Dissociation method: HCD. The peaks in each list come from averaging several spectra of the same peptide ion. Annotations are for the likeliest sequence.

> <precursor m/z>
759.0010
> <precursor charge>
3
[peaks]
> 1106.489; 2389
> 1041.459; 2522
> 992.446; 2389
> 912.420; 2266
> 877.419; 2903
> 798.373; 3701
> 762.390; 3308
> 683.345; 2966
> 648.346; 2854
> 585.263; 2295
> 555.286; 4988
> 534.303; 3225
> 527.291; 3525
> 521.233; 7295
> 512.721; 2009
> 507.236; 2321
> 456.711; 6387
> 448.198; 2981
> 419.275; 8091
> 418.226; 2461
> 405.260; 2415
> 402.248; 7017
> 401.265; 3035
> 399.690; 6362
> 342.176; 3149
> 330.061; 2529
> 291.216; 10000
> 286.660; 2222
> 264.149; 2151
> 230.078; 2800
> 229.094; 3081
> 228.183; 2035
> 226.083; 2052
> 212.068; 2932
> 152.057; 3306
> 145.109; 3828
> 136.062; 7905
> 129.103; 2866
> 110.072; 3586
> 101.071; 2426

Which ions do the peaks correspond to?
101.071: Imm-Q, 110.072: Imm-H, 145.109: whole tag, 229.094: NN internal, 230.078: DN internal, 291.216: y1+, 342.176: b4++, 399.690: b5++, 401.265: y2-H2O+, 402.248: y2-NH3+, 418.226: b2+, 419.275: y2+, 448.198: b6-NH3++, 456.711: b6++, 512.721: b7-NH3++, 521.233: b7++, 527.291: a3+, 534.303: y3+, 555.286: b3+, 585.263: b8++, 648.346: y4+, 683.345: b4+, 762.390: y5+, 798.373: b5+, 877.419: y6+, 912.420: b6+, 992.446: y7+, 1041.459: b7+, 1106.489: y8+

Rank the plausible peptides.
[iTRAQ4plex]-LC[Carbamidomethyl]HQDNEQNDDNNDQK[iTRAQ4plex]
Probability correct: 0.99

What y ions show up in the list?
y1, y2, y3, y4, y5, y6, y7 and y8.

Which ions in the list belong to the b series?
b2, b3, b4, b5, b6, b7 and b8.